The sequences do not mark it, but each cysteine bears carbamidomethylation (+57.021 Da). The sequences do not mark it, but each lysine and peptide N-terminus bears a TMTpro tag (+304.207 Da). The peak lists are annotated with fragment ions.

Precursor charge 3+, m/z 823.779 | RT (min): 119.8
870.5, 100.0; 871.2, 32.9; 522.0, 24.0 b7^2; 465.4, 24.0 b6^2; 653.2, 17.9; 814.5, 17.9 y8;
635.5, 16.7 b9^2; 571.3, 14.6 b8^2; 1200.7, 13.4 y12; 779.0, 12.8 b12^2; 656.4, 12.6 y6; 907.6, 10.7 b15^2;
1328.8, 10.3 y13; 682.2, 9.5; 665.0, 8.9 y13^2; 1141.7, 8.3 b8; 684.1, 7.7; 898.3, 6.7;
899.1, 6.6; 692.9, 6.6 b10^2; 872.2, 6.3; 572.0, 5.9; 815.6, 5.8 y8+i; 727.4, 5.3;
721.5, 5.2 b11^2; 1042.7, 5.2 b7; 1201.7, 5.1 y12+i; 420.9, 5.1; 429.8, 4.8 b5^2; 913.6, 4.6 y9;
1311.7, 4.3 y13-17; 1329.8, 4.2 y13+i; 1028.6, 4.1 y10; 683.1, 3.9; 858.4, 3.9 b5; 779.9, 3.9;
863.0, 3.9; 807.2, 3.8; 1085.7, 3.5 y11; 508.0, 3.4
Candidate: DHTSLALVQN(+0.98)GDVSAPSAILR
Certainty: 0.98
Other contenders: none
PTMs: deamidation on N10; Explained intensity: 51%; Protein: Ankyrin repeat domain-containing protein 40 (ANKRD40, Q6AI12); Location: 178-198; Organism: Homo sapiens

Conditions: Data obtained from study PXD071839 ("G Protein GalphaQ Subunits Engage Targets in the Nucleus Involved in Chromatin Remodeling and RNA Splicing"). This sample is of Homo sapiens origin. Sample details: strain: HEK293A; material: cells; extract: streptavidin pulldown of biotinylated proteins; multiplexed conditions: Galphaq(Q209L)-TurboID, Galphaq(wild type)-TurboID, TurboID-CaaX control. The peptides come from proteins digested with trypsin. Acquisition details: instrument Orbitrap Fusion, fragmentation CID. Low-resolution MS/MS; allow 0.5 m/z on fragment masses.